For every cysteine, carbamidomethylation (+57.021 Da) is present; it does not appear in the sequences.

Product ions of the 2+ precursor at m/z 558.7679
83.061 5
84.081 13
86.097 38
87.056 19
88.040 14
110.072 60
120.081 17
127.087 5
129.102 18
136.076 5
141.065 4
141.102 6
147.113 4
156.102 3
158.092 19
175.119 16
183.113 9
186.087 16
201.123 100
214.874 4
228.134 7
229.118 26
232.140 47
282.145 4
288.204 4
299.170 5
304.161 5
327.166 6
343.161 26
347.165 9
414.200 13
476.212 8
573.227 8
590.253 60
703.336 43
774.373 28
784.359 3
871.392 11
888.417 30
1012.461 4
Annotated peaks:
175.12,y1+
232.14,y2+
347.17,y3+
476.21,y4+
590.25,y5+
703.34,y6+
774.37,y7+
888.42,y8+
229.12,b2+
343.16,b3+
414.20,b4+
158.09,y1-NH3+
573.23,y5-NH3+
871.39,y8-NH3+
88.04,a1+
201.12,a2+
186.09,internal NA
228.13,internal LN
299.17,internal LNA
86.10,Imm-L/I
87.06,Imm-N
Interpretation: DLNAINEDGR (very strong, 99%)
Mods: none
Cleavages seen: 8 of 9
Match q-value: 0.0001
Species: Dreissena polymorpha
Neutral mass: 1115.521 Da
Stretches of unproven order: D1-L2

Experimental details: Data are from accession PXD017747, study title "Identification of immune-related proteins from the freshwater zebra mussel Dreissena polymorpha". The biological material was derived from Dreissena polymorpha. The peptides result from digestion with trypsin. Measurements were performed with Q Exactive HF as the instrument.